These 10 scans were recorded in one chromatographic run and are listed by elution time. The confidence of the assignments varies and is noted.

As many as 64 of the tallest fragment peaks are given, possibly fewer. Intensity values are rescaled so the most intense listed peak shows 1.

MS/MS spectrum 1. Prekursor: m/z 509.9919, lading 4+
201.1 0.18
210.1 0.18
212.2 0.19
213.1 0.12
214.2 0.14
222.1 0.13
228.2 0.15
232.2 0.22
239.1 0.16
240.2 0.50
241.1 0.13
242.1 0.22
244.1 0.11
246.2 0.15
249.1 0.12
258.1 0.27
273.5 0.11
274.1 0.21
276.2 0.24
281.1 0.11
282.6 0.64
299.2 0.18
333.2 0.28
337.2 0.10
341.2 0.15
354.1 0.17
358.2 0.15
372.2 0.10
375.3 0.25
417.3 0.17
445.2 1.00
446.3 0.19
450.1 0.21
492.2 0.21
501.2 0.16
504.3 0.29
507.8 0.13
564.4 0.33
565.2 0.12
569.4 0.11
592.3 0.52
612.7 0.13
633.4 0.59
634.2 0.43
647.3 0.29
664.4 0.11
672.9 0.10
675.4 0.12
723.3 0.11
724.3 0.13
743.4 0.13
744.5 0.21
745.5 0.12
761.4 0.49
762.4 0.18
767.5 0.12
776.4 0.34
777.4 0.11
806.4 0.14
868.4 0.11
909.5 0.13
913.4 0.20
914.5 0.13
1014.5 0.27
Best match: SRNSFTCQVTHEGNTVEK
Estimated confidence: confident
Could also be: none found
Formula: C83H133N27O31S
Precursor mass error: +0.2 ppm
Share of listed intensity explained: 35%
Interpreted peaks:
201.1 0.18 none
210.1 0.18 none
212.2 0.19 none
213.1 0.12 none
214.2 0.14 none
222.1 0.13 none
228.2 0.15 none
232.2 0.22 none
239.1 0.16 none
240.2 0.50 none
241.1 0.13 none
242.1 0.22 none
244.1 0.11 b2
246.2 0.15 none
249.1 0.12 none
258.1 0.27 y2-18
273.5 0.11 none
274.1 0.21 none
276.2 0.24 y2
281.1 0.11 none
282.6 0.64 none
299.2 0.18 none
333.2 0.28 none
337.2 0.10 none
341.2 0.15 b3-17
354.1 0.17 none
358.2 0.15 b3
372.2 0.10 none
375.3 0.25 y3
417.3 0.17 a4
445.2 1.00 b4
446.3 0.19 b4 13C
450.1 0.21 none
492.2 0.21 none
501.2 0.16 none
504.3 0.29 none
507.8 0.13 y9^2+
564.4 0.33 none
565.2 0.12 none
569.4 0.11 none
592.3 0.52 b5
612.7 0.13 none
633.4 0.59 none
634.2 0.43 none
647.3 0.29 y6
664.4 0.11 none
672.9 0.10 y12^2+
675.4 0.12 none
723.3 0.11 y13^2+
724.3 0.13 b13^2+
743.4 0.13 none
744.5 0.21 none
745.5 0.12 none
761.4 0.49 none
762.4 0.18 none
767.5 0.12 none
776.4 0.34 y7
777.4 0.11 y7 13C
806.4 0.14 none
868.4 0.11 none
909.5 0.13 none
913.4 0.20 y8
914.5 0.13 y8 13C
1014.5 0.27 y9

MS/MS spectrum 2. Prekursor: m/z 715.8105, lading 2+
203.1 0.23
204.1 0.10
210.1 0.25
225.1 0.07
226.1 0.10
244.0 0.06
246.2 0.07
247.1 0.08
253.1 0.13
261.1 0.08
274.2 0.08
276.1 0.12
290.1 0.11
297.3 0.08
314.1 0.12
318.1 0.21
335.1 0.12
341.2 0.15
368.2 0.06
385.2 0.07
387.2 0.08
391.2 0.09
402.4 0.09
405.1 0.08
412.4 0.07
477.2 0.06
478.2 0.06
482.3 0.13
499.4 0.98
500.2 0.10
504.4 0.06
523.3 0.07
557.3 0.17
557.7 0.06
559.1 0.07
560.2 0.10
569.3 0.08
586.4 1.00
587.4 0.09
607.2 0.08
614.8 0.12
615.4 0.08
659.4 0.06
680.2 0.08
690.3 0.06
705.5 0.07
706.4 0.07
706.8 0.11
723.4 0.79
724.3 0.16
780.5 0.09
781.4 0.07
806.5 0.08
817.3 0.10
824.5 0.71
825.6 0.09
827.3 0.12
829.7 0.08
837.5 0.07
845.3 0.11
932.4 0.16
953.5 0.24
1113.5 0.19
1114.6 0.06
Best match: AMDC(+57.02)ETHSPQVR
Estimated confidence: confident
Could also be: none found
Formula: C56H91N19O21S2
Precursor mass error: -1.0 ppm
Share of listed intensity explained: 70%
Peptide ends: one end was not made by the enzyme
Interpreted peaks:
203.1 0.23 b2
204.1 0.10 none
210.1 0.25 none
225.1 0.07 none
226.1 0.10 none
244.0 0.06 none
246.2 0.07 none
247.1 0.08 none
253.1 0.13 none
261.1 0.08 none
274.2 0.08 y2
276.1 0.12 none
290.1 0.11 a3
297.3 0.08 none
314.1 0.12 none
318.1 0.21 b3
335.1 0.12 none
341.2 0.15 none
368.2 0.06 none
385.2 0.07 y3-17
387.2 0.08 none
391.2 0.09 none
402.4 0.09 y3
405.1 0.08 none
412.4 0.07 none
477.2 0.06 none
478.2 0.06 b4
482.3 0.13 y4-17
499.4 0.98 y4
500.2 0.10 y4 13C
504.4 0.06 none
523.3 0.07 none
557.3 0.17 y9^2+
557.7 0.06 none
559.1 0.07 none
560.2 0.10 none
569.3 0.08 y5-17
586.4 1.00 y5
587.4 0.09 y5 13C
607.2 0.08 b5
614.8 0.12 y10^2+
615.4 0.08 none
659.4 0.06 none
680.2 0.08 none
690.3 0.06 b6-18
705.5 0.07 y6-18
706.4 0.07 y6-17
706.8 0.11 prec-18^2+
723.4 0.79 y6
724.3 0.16 y6 13C
780.5 0.09 none
781.4 0.07 none
806.5 0.08 y7-18
817.3 0.10 a7
824.5 0.71 y7
825.6 0.09 y7 13C
827.3 0.12 b7-18
829.7 0.08 none
837.5 0.07 none
845.3 0.11 b7
932.4 0.16 b8
953.5 0.24 y8
1113.5 0.19 y9
1114.6 0.06 y9 13C

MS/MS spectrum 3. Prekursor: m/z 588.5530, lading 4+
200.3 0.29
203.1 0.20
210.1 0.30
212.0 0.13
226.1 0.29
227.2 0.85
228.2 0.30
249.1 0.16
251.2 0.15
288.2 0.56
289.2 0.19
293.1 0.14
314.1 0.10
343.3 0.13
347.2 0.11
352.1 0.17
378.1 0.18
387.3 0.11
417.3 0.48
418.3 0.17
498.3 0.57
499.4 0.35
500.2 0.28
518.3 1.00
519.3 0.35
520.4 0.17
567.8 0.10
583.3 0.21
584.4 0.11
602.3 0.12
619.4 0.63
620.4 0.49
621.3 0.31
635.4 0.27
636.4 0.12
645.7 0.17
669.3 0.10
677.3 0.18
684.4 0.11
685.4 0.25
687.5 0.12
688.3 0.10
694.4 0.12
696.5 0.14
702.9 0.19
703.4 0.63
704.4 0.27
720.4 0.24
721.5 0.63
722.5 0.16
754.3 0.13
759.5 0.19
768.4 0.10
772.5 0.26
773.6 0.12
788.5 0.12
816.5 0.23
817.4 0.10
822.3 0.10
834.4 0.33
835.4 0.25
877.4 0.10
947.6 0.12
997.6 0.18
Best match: HLEH(+15.99)STIIYEDPQHHPLLR
Estimated confidence: possible
Could also be: H(+15.99)LEHSTIIYEDPQHHPLLR [unlikely]
Localization is not certain.
Interpreted peaks (first sequence):
200.3 0.29 none
203.1 0.20 none
210.1 0.30 none
212.0 0.13 none
226.1 0.29 none
227.2 0.85 none
228.2 0.30 none
249.1 0.16 none
251.2 0.15 b2
288.2 0.56 y2
289.2 0.19 none
293.1 0.14 none
314.1 0.10 none
343.3 0.13 none
347.2 0.11 none
352.1 0.17 none
378.1 0.18 none
387.3 0.11 none
417.3 0.48 none
418.3 0.17 none
498.3 0.57 y4
499.4 0.35 none
500.2 0.28 none
518.3 1.00 none
519.3 0.35 none
520.4 0.17 none
567.8 0.10 none
583.3 0.21 none
584.4 0.11 none
602.3 0.12 b5-18
619.4 0.63 none
620.4 0.49 none
621.3 0.31 none
635.4 0.27 y5
636.4 0.12 y5 13C
645.7 0.17 none
669.3 0.10 none
677.3 0.18 none
684.4 0.11 none
685.4 0.25 none
687.5 0.12 none
688.3 0.10 none
694.4 0.12 none
696.5 0.14 none
702.9 0.19 y11^2+
703.4 0.63 none
704.4 0.27 none
720.4 0.24 none
721.5 0.63 none
722.5 0.16 none
754.3 0.13 none
759.5 0.19 y12^2+
768.4 0.10 none
772.5 0.26 y6
773.6 0.12 y6 13C
788.5 0.12 none
816.5 0.23 none
817.4 0.10 none
822.3 0.10 none
834.4 0.33 b7
835.4 0.25 none
877.4 0.10 none
947.6 0.12 b8
997.6 0.18 y8

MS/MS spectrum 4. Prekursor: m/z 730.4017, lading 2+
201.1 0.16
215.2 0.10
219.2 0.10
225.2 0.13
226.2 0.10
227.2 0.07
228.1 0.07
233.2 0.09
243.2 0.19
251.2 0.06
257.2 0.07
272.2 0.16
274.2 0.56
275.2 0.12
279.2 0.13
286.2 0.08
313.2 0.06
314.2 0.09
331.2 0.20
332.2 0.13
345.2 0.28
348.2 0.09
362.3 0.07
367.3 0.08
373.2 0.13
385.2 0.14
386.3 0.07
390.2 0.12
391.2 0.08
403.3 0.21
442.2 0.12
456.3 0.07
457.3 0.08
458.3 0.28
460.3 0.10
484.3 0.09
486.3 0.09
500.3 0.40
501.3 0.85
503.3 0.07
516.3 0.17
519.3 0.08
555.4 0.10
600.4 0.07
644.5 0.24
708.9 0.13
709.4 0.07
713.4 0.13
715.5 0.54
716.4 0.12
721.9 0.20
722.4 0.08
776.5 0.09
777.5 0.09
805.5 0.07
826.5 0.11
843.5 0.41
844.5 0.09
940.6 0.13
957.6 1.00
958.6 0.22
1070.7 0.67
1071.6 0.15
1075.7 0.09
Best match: (+43.01)-KAFLNQAQIEVR
Estimated confidence: probable
Could also be: none found
Formula: C64H106N20O19
Precursor mass error: -3.7 ppm
Share of listed intensity explained: 51%
Interpreted peaks:
201.1 0.16 none
215.2 0.10 a2
219.2 0.10 none
225.2 0.13 b2-18
226.2 0.10 none
227.2 0.07 none
228.1 0.07 none
233.2 0.09 none
243.2 0.19 b2
251.2 0.06 none
257.2 0.07 y2-17
272.2 0.16 none
274.2 0.56 y2
275.2 0.12 none
279.2 0.13 none
286.2 0.08 none
313.2 0.06 none
314.2 0.09 none
331.2 0.20 none
332.2 0.13 none
345.2 0.28 none
348.2 0.09 none
362.3 0.07 a3
367.3 0.08 none
373.2 0.13 none
385.2 0.14 y3-18
386.3 0.07 none
390.2 0.12 b3
391.2 0.08 none
403.3 0.21 y3
442.2 0.12 none
456.3 0.07 none
457.3 0.08 none
458.3 0.28 none
460.3 0.10 none
484.3 0.09 none
486.3 0.09 b4-17
500.3 0.40 none
501.3 0.85 none
503.3 0.07 b4
516.3 0.17 y4
519.3 0.08 none
555.4 0.10 none
600.4 0.07 b5-17
644.5 0.24 y5
708.9 0.13 none
709.4 0.07 none
713.4 0.13 none
715.5 0.54 y6
716.4 0.12 y6 13C
721.9 0.20 none
722.4 0.08 none
776.5 0.09 none
777.5 0.09 none
805.5 0.07 none
826.5 0.11 y7-17
843.5 0.41 y7
844.5 0.09 y7 13C
940.6 0.13 y8-17
957.6 1.00 y8
958.6 0.22 y8 13C
1070.7 0.67 y9
1071.6 0.15 y9 13C
1075.7 0.09 none

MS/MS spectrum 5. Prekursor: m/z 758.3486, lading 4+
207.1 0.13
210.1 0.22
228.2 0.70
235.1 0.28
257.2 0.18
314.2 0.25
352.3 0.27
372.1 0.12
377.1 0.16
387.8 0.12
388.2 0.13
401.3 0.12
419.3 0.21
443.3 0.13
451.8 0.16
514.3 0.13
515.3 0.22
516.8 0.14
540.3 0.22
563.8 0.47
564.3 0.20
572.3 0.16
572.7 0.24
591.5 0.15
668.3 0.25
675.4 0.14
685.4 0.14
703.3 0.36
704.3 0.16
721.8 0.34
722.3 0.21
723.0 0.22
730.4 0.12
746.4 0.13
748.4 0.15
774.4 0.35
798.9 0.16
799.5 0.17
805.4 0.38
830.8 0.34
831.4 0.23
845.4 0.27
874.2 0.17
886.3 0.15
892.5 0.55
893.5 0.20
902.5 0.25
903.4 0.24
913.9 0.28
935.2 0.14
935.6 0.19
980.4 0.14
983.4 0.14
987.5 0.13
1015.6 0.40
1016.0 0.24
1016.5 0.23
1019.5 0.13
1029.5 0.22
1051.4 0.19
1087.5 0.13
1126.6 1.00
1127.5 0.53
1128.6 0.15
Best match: (+43.01)-LAPSFSFHAAGLQM(+15.99)AGQMPHSHQYSDR
Estimated confidence: possible
Could also be: none found
Interpreted peaks:
207.1 0.13 none
210.1 0.22 none
228.2 0.70 b2
235.1 0.28 none
257.2 0.18 none
314.2 0.25 none
352.3 0.27 none
372.1 0.12 none
377.1 0.16 y3
387.8 0.12 none
388.2 0.13 none
401.3 0.12 none
419.3 0.21 none
443.3 0.13 none
451.8 0.16 none
514.3 0.13 none
515.3 0.22 y8^2+
516.8 0.14 none
540.3 0.22 y4
563.8 0.47 y9^2+
564.3 0.20 none
572.3 0.16 none
572.7 0.24 none
591.5 0.15 none
668.3 0.25 y5
675.4 0.14 none
685.4 0.14 none
703.3 0.36 none
704.3 0.16 none
721.8 0.34 y12^2+
722.3 0.21 none
723.0 0.22 none
730.4 0.12 none
746.4 0.13 none
748.4 0.15 none
774.4 0.35 none
798.9 0.16 none
799.5 0.17 none
805.4 0.38 y6
830.8 0.34 y14^2+
831.4 0.23 none
845.4 0.27 none
874.2 0.17 none
886.3 0.15 none
892.5 0.55 y7
893.5 0.20 y7 13C
902.5 0.25 a8
903.4 0.24 none
913.9 0.28 none
935.2 0.14 none
935.6 0.19 none
980.4 0.14 none
983.4 0.14 none
987.5 0.13 none
1015.6 0.40 y18^2+
1016.0 0.24 none
1016.5 0.23 none
1019.5 0.13 none
1029.5 0.22 y8
1051.4 0.19 none
1087.5 0.13 none
1126.6 1.00 y9
1127.5 0.53 y9 13C
1128.6 0.15 none

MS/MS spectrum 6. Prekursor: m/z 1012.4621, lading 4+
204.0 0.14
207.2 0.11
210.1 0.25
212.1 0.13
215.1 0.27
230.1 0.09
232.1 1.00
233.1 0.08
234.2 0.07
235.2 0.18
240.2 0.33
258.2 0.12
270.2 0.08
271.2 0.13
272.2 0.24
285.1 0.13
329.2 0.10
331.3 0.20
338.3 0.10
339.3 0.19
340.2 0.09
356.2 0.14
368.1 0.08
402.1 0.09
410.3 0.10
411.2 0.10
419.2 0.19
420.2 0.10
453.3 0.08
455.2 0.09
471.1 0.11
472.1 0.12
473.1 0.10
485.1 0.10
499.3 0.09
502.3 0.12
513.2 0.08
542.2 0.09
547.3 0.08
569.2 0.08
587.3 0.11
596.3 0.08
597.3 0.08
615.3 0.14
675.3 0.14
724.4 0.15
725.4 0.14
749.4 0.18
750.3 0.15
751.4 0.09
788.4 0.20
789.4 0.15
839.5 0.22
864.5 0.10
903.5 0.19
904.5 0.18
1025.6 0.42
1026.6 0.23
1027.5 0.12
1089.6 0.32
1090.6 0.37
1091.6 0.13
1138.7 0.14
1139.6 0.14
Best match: AC(+57.02)VNGIAWAPHSSC(+57.02)HIC(+57.02)TAADDHQALIWDIQQM(+15.99)PR with an M+1 precursor
Estimated confidence: likely
Could also be: none found
Interpreted peaks:
204.0 0.14 a2
207.2 0.11 none
210.1 0.25 y3^2+
212.1 0.13 none
215.1 0.27 none
230.1 0.09 none
232.1 1.00 b2
233.1 0.08 none
234.2 0.07 none
235.2 0.18 none
240.2 0.33 none
258.2 0.12 none
270.2 0.08 none
271.2 0.13 none
272.2 0.24 y2
285.1 0.13 none
329.2 0.10 none
331.3 0.20 b3
338.3 0.10 y5^2+
339.3 0.19 none
340.2 0.09 none
356.2 0.14 none
368.1 0.08 none
402.1 0.09 none
410.3 0.10 none
411.2 0.10 none
419.2 0.19 y3
420.2 0.10 none
453.3 0.08 none
455.2 0.09 none
471.1 0.11 none
472.1 0.12 none
473.1 0.10 none
485.1 0.10 none
499.3 0.09 none
502.3 0.12 b5
513.2 0.08 none
542.2 0.09 none
547.3 0.08 y4
569.2 0.08 none
587.3 0.11 a6
596.3 0.08 none
597.3 0.08 none
615.3 0.14 b6
675.3 0.14 y5
724.4 0.15 none
725.4 0.14 none
749.4 0.18 none
750.3 0.15 none
751.4 0.09 none
788.4 0.20 y6
789.4 0.15 none
839.5 0.22 none
864.5 0.10 none
903.5 0.19 y7
904.5 0.18 none
1025.6 0.42 none
1026.6 0.23 none
1027.5 0.12 none
1089.6 0.32 y8
1090.6 0.37 none
1091.6 0.13 none
1138.7 0.14 none
1139.6 0.14 none

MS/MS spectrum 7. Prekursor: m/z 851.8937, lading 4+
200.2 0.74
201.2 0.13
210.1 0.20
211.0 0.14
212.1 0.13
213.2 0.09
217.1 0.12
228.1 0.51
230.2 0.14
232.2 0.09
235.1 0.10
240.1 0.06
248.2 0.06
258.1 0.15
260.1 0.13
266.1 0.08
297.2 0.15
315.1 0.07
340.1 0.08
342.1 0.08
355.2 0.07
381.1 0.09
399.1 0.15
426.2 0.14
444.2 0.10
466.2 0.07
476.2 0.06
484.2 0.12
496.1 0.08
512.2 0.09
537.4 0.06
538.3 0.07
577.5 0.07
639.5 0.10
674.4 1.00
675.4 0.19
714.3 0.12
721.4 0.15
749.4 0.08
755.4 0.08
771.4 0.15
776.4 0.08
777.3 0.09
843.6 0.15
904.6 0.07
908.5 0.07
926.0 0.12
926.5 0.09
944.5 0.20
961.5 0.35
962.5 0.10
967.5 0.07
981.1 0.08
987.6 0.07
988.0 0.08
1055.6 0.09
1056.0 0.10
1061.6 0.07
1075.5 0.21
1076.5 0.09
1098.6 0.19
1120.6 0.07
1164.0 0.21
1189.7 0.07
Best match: QETGIAGHPTYQFSANTGPAHYMTEGHLTMR with an M+1 precursor
Estimated confidence: possible
Could also be: QETGIAGHPTYQFSAN(+0.98)TGPAHYMTEGHLTMR [unlikely]; QETGIAGHPTYQ(+0.98)FSANTGPAHYMTEGHLTMR [unlikely]
Interpreted peaks (first sequence):
200.2 0.74 none
201.2 0.13 none
210.1 0.20 none
211.0 0.14 none
212.1 0.13 none
213.2 0.09 none
217.1 0.12 none
228.1 0.51 none
230.2 0.14 a2
232.2 0.09 none
235.1 0.10 none
240.1 0.06 b2-18
248.2 0.06 none
258.1 0.15 b2
260.1 0.13 none
266.1 0.08 none
297.2 0.15 none
315.1 0.07 none
340.1 0.08 none
342.1 0.08 b3-17
355.2 0.07 none
381.1 0.09 none
399.1 0.15 b4-17
426.2 0.14 none
444.2 0.10 none
466.2 0.07 none
476.2 0.06 none
484.2 0.12 none
496.1 0.08 none
512.2 0.09 b5-17
537.4 0.06 none
538.3 0.07 y9^2+
577.5 0.07 none
639.5 0.10 y5-18 or b7-18
674.4 1.00 none
675.4 0.19 none
714.3 0.12 y6
721.4 0.15 none
749.4 0.08 none
755.4 0.08 none
771.4 0.15 none
776.4 0.08 b8-18
777.3 0.09 b22^3+ or b8-17
843.6 0.15 y7 or b16-17^2+
904.6 0.07 none
908.5 0.07 y16^2+
926.0 0.12 none
926.5 0.09 y8-18
944.5 0.20 y8
961.5 0.35 none
962.5 0.10 none
967.5 0.07 none
981.1 0.08 none
987.6 0.07 y18^2+
988.0 0.08 none
1055.6 0.09 none
1056.0 0.10 none
1061.6 0.07 none
1075.5 0.21 y9
1076.5 0.09 y9 13C
1098.6 0.19 none
1120.6 0.07 none
1164.0 0.21 none
1189.7 0.07 none

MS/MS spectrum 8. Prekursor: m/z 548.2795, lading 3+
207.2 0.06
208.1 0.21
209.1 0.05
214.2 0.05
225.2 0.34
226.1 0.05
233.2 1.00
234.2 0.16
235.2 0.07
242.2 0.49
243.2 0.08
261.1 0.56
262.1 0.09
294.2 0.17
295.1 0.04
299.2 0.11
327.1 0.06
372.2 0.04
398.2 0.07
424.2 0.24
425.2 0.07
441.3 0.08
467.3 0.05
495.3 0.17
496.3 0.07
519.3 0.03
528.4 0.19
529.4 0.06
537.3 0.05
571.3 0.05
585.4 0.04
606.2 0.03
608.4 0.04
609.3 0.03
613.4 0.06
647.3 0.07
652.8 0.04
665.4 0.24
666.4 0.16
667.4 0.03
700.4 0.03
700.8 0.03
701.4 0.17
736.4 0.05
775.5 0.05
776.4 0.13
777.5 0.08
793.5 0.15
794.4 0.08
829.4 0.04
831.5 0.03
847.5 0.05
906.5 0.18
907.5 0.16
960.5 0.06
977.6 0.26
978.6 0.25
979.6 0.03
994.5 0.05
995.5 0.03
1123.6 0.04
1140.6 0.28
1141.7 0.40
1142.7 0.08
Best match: IQPYYALQ(+0.98)HSFFK
Estimated confidence: possible
Could also be: none found
Interpreted peaks:
207.2 0.06 none
208.1 0.21 none
209.1 0.05 none
214.2 0.05 a2
225.2 0.34 b2-17
226.1 0.05 none
233.2 1.00 none
234.2 0.16 none
235.2 0.07 none
242.2 0.49 b2
243.2 0.08 none
261.1 0.56 none
262.1 0.09 none
294.2 0.17 y2
295.1 0.04 none
299.2 0.11 none
327.1 0.06 none
372.2 0.04 none
398.2 0.07 none
424.2 0.24 y3-17
425.2 0.07 y3-17 13C
441.3 0.08 y3
467.3 0.05 none
495.3 0.17 none
496.3 0.07 none
519.3 0.03 none
528.4 0.19 y4
529.4 0.06 y4 13C
537.3 0.05 none
571.3 0.05 y9^2+
585.4 0.04 none
606.2 0.03 none
608.4 0.04 none
609.3 0.03 none
613.4 0.06 none
647.3 0.07 none
652.8 0.04 none
665.4 0.24 y5 or b5
666.4 0.16 none
667.4 0.03 none
700.4 0.03 none
700.8 0.03 none
701.4 0.17 y11^2+
736.4 0.05 b6
775.5 0.05 none
776.4 0.13 y6-18
777.5 0.08 none
793.5 0.15 none
794.4 0.08 none
829.4 0.04 none
831.5 0.03 b7-18
847.5 0.05 none
906.5 0.18 none
907.5 0.16 none
960.5 0.06 none
977.6 0.26 none
978.6 0.25 y8 or b8
979.6 0.03 none
994.5 0.05 none
995.5 0.03 none
1123.6 0.04 y9-18
1140.6 0.28 none
1141.7 0.40 y9
1142.7 0.08 y9 13C

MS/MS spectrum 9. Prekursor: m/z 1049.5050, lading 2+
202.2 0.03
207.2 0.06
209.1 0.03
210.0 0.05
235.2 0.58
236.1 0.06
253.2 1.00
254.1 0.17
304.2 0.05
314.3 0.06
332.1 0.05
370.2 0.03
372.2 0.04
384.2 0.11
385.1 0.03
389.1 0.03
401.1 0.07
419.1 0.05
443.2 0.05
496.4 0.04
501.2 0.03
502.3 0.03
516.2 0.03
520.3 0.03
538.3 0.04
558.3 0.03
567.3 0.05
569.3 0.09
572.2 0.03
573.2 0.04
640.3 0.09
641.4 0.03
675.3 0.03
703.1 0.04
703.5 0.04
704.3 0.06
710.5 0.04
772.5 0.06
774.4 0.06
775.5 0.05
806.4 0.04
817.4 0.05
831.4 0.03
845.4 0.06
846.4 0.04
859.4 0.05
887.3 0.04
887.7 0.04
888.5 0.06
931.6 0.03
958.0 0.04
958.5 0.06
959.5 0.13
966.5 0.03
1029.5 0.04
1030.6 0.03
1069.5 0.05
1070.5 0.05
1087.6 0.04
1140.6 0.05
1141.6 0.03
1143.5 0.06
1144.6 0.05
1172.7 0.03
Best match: LAPSFSFHAAGLQMAGQMPH
Estimated confidence: likely
Could also be: none found
Interpreted peaks:
202.2 0.03 none
207.2 0.06 none
209.1 0.03 none
210.0 0.05 none
235.2 0.58 y2-18
236.1 0.06 none
253.2 1.00 y2
254.1 0.17 none
304.2 0.05 none
314.3 0.06 none
332.1 0.05 none
370.2 0.03 none
372.2 0.04 none
384.2 0.11 y3
385.1 0.03 y3 13C
389.1 0.03 none
401.1 0.07 none
419.1 0.05 none
443.2 0.05 none
496.4 0.04 none
501.2 0.03 none
502.3 0.03 none
516.2 0.03 none
520.3 0.03 none
538.3 0.04 none
558.3 0.03 none
567.3 0.05 none
569.3 0.09 y5
572.2 0.03 none
573.2 0.04 none
640.3 0.09 y6
641.4 0.03 y6 13C
675.3 0.03 none
703.1 0.04 none
703.5 0.04 none
704.3 0.06 none
710.5 0.04 none
772.5 0.06 none
774.4 0.06 none
775.5 0.05 none
806.4 0.04 none
817.4 0.05 none
831.4 0.03 none
845.4 0.06 none
846.4 0.04 none
859.4 0.05 a8
887.3 0.04 none
887.7 0.04 none
888.5 0.06 none
931.6 0.03 none
958.0 0.04 none
958.5 0.06 b9
959.5 0.13 none
966.5 0.03 none
1029.5 0.04 b10
1030.6 0.03 none
1069.5 0.05 y10
1070.5 0.05 none
1087.6 0.04 none
1140.6 0.05 y11
1141.6 0.03 y11 13C
1143.5 0.06 none
1144.6 0.05 none
1172.7 0.03 none

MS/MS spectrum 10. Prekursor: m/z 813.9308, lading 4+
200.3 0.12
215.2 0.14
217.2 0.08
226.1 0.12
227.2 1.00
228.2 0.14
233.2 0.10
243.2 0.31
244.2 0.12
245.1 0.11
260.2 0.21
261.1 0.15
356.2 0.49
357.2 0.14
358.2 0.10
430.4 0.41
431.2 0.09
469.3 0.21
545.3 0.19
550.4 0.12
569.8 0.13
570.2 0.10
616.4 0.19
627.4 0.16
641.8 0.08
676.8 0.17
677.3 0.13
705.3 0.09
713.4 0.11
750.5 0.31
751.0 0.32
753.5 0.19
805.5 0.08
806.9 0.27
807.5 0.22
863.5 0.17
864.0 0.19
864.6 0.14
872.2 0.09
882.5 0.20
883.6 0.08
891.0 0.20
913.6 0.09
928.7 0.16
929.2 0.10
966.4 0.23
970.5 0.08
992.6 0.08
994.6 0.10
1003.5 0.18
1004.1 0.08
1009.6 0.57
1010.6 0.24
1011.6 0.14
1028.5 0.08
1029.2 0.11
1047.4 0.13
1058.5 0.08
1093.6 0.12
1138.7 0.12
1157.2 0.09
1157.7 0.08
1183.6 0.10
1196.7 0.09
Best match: LLELLGHYQESGSVIIFVDKQEHADGLLK with an M+1 precursor
Estimated confidence: unlikely
Could also be: LLELLGHYQ(+0.98)ESGSVIIFVDKQEHADGLLK [unlikely]; LLELLGHYQESGSVIIFVDKQ(+0.98)EHADGLLK [unlikely]
Interpreted peaks (first sequence):
200.3 0.12 none
215.2 0.14 none
217.2 0.08 none
226.1 0.12 none
227.2 1.00 b2
228.2 0.14 none
233.2 0.10 none
243.2 0.31 y2-17
244.2 0.12 none
245.1 0.11 none
260.2 0.21 y2
261.1 0.15 none
356.2 0.49 b3
357.2 0.14 b3 13C
358.2 0.10 none
430.4 0.41 y4
431.2 0.09 y4 13C
469.3 0.21 b4
545.3 0.19 y5
550.4 0.12 none
569.8 0.13 none
570.2 0.10 none
616.4 0.19 y6
627.4 0.16 y11^2+
641.8 0.08 none
676.8 0.17 none
677.3 0.13 none
705.3 0.09 none
713.4 0.11 none
750.5 0.31 y13^2+
751.0 0.32 none
753.5 0.19 y7
805.5 0.08 none
806.9 0.27 y14^2+
807.5 0.22 none
863.5 0.17 y15^2+
864.0 0.19 none
864.6 0.14 none
872.2 0.09 y23^3+
882.5 0.20 y8
883.6 0.08 y8 13C
891.0 0.20 none
913.6 0.09 none
928.7 0.16 none
929.2 0.10 none
966.4 0.23 none
970.5 0.08 none
992.6 0.08 y9-18
994.6 0.10 none
1003.5 0.18 none
1004.1 0.08 none
1009.6 0.57 y27^3+
1010.6 0.24 y9
1011.6 0.14 y9 13C
1028.5 0.08 y19^2+
1029.2 0.11 none
1047.4 0.13 none
1058.5 0.08 none
1093.6 0.12 none
1138.7 0.12 y10
1157.2 0.09 y21^2+
1157.7 0.08 none
1183.6 0.10 none
1196.7 0.09 b10

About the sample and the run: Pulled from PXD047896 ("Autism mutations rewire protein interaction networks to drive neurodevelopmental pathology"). Species: Homo sapiens. Experimental condition: method: Orbitrap Fusion Lumos, label-free. Digested with trypsin. Note that fragmentation was by HCD. Fragment m/z values are accurate only to about 0.5.